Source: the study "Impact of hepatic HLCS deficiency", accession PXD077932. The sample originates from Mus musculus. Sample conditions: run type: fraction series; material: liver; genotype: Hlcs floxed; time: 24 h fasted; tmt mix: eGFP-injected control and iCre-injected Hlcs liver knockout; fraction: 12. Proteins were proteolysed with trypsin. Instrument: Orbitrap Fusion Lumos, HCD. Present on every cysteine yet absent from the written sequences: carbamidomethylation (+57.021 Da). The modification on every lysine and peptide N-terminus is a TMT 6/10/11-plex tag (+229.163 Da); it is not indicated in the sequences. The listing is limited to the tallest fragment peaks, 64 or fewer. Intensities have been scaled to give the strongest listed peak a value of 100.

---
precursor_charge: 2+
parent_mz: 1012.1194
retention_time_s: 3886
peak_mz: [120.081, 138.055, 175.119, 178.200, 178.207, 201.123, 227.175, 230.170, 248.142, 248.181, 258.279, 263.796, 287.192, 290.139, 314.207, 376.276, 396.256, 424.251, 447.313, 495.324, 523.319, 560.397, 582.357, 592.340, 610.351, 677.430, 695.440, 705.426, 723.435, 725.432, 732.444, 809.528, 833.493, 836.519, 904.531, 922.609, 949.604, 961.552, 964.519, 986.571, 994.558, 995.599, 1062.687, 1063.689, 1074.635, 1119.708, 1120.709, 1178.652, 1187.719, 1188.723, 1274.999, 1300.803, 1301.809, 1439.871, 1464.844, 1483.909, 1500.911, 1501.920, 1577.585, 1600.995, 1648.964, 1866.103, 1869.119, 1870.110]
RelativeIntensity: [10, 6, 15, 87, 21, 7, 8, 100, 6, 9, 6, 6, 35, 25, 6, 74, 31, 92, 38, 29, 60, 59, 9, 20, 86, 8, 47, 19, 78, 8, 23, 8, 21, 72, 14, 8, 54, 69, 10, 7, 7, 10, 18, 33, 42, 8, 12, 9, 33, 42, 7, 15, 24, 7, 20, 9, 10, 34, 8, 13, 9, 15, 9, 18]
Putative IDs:
* GHVSIILLGATGDLAK	firm
Calculated mass: 2022.2243 Da
Mass error: -0.0 ppm
Bond coverage: 14 of 15
Source protein: GDH/6PGL endoplasmic bifunctional protein (H6pd, Q8CFX1)
Species: Mus musculus
Observed mass: 2022.224 Da
Fragment assignments: [(376.276, "y1"), (447.313, "y2"), (560.397, "y3"), (732.444, "y5"), (833.493, "y6"), (904.531, "y7"), (961.552, "y8"), (1074.635, "y9"), (1187.719, "y10"), (1300.803, "y11"), (1500.911, "y13"), (287.192, "b1"), (424.251, "b2"), (523.319, "b3"), (610.351, "b4"), (723.435, "b5"), (836.519, "b6"), (949.604, "b7"), (1062.687, "b8"), (1119.708, "b9"), (592.340, "b4-H2O"), (705.426, "b5-H2O"), (396.256, "a2"), (495.324, "a3"), (582.357, "a4"), (695.440, "a5"), (201.123, "int SI"), (227.175, "int II"), (314.207, "int SII"), (230.170, "cleaved tag"), (1188.723, "y10 13C"), (1301.809, "y11 13C")]